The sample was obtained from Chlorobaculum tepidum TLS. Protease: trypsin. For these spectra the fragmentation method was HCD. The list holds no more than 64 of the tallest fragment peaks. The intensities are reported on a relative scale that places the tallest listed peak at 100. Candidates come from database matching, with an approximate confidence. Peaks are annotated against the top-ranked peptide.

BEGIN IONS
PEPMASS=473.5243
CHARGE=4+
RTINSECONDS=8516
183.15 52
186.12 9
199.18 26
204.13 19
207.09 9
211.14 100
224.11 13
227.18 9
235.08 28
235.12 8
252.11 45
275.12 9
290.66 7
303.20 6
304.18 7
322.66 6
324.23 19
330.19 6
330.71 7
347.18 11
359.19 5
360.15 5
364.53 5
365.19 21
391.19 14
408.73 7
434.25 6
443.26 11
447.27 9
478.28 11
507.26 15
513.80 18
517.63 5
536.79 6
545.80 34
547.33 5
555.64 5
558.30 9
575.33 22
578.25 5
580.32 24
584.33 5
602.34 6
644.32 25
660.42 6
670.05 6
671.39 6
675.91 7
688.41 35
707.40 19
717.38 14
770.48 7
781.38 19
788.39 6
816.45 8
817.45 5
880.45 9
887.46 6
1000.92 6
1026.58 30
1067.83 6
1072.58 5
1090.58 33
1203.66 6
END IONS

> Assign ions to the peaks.
186.12: y2-H2O, 199.18: a2, 204.13: y2, 227.18: b2, 290.66: y6-CH4SO++, 303.20: y3, 322.66: y6++, 324.23: internal-PLI, 359.19: y7-CH4SO++, 365.19: internal-LNH, 391.19: y7++, 443.26: y5-CH4SO, 447.27: internal-PLVH, 478.28: b4, 507.26: y5, 513.80: y10-CH4SO++, 517.63: y14+++, 545.80: y10++, 547.33: a5, 555.64: y15+++, 558.30: b5-NH3, 575.33: b5, 580.32: y6-CH4SO, 584.33: internal-PLVHH, 602.34: y11++, 644.32: y6, 660.42: a6, 671.39: b6-NH3, 688.41: b6, 707.40: y13++, 717.38: y7-CH4SO, 781.38: y7, 816.45: y8-CH4SO, 880.45: y8, 1026.58: y10-CH4SO, 1090.58: y10, 1203.66: y11

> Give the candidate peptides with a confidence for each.
ILNHPLIPLVHHGM(+15.99)VGK
P(correct): 99%

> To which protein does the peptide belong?
Bacteriochlorophyll a protein (fmoA, Q46393), residues 287 to 303.

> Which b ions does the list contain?
b2, b4, b5 and b6.

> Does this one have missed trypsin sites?
No missed cleavages.